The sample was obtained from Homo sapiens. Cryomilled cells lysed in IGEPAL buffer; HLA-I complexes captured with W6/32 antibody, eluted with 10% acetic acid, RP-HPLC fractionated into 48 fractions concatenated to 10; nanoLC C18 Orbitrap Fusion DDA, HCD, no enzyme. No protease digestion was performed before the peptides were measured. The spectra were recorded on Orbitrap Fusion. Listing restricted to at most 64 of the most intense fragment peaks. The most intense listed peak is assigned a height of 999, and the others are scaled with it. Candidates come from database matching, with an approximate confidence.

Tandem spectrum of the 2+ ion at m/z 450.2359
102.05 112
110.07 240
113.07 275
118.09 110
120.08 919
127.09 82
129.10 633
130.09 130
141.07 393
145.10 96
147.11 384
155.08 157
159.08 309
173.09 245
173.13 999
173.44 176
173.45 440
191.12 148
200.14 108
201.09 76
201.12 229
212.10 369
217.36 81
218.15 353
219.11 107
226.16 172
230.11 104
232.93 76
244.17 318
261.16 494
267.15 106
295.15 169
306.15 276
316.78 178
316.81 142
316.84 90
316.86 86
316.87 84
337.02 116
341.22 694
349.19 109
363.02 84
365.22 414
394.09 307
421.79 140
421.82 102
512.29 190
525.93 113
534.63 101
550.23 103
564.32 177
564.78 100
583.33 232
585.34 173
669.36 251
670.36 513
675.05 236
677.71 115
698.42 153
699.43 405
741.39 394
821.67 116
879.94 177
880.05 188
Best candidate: GTASAFFAK
Reliability: 99%
Other contenders: none in contention
Calculated monoisotopic mass: 898.4549 Da
Precursor error: +2.6 ppm
Backbone bonds with an ion: 7 of 8
Protein match: Prospero homeobox protein 1 (PROX1, Q92786)
Location: 28-36
Protein's organism: Homo sapiens
Precursor neutral mass: 898.457 Da
Residues whose order the peaks leave open: G1-T2
What each peak is: {"147.11": "y1", "218.15": "y2", "365.22": "y3", "512.29": "y4", "583.33": "y5", "670.36": "y6", "741.39": "y7", "159.08": "b2", "230.11": "b3", "129.10": "y1-H2O", "130.09": "y1-NH3", "200.14": "y2-H2O", "201.12": "y2-NH3", "141.07": "b2-H2O", "212.10": "b3-H2O", "306.15": "int. SAF", "120.08": "Imm-F"}